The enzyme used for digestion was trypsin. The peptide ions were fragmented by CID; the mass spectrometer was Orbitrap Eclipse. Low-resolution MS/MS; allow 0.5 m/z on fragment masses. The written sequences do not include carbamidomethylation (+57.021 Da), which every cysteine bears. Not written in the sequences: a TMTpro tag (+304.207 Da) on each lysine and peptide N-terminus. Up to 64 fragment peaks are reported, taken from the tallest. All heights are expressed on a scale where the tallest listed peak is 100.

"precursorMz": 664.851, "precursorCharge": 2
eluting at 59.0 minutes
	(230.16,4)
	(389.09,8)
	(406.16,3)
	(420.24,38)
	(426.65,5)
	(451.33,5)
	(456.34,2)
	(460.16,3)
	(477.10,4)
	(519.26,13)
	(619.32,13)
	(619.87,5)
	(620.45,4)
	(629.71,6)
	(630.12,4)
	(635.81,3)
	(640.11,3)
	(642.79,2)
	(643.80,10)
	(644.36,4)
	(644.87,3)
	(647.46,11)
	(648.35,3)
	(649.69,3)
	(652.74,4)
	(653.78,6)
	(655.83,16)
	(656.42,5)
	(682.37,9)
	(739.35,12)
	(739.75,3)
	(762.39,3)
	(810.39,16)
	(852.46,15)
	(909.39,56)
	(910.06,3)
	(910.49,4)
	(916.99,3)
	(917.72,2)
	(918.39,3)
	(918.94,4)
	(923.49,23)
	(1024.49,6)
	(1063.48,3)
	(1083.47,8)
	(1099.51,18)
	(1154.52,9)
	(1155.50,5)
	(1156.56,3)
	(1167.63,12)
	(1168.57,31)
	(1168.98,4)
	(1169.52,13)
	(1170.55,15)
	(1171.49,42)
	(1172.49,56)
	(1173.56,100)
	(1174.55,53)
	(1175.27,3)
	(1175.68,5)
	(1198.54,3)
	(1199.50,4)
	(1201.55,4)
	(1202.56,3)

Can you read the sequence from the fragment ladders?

From precursor m/z 664.851 and charge 2+, the neutral mass comes to 1327.687 Da.

In the y series, reading runs from the C-terminus and begins at water plus a proton (19.018):
y? 406.16: +387.14 = an unresolved gap
y? 477.10: +70.94 = A
y? 647.46: +170.36 = a gap, perhaps A + V, or G + L/I
y? 810.39: +162.93 = Y
y? 909.39: +99.00 = V
Spacing between the final y ion and MH+: 419.30 = D with the terminal +304.21

b ions: N-terminus first, starting mass one proton (1.007):
b1 420.24: +419.23 = D with the terminal +304.21
b2 519.26: +99.02 = V
b3 682.37: +163.11 = Y
b4 739.35: +56.98 = G
b5 852.46: +113.11 = L/I
b6 923.49: +71.03 = A
b7 1083.47: +159.98 = C(+57.02)
b8 1154.52: +71.05 = A
From the final b ion to the whole peptide (MH+ minus water): 156.16 = R

Matched to DVYGLACAR, 1327.688 Da calc. These steps cannot tell L from I.

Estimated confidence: confident
Identified fragments:
m/z 389.09: y3-NH3
m/z 406.16: y3
m/z 420.24: b1
m/z 460.16: y4-NH3
m/z 477.10: y4
m/z 519.26: b2
m/z 647.46: y6
m/z 648.35: y6+i
m/z 655.83: precursor-H2O(2+)
m/z 682.37: b3
m/z 739.35: b4
m/z 810.39: y7
m/z 852.46: b5
m/z 909.39: y8
m/z 923.49: b6
m/z 1083.47: b7
m/z 1154.52: b8
m/z 1155.50: b8+i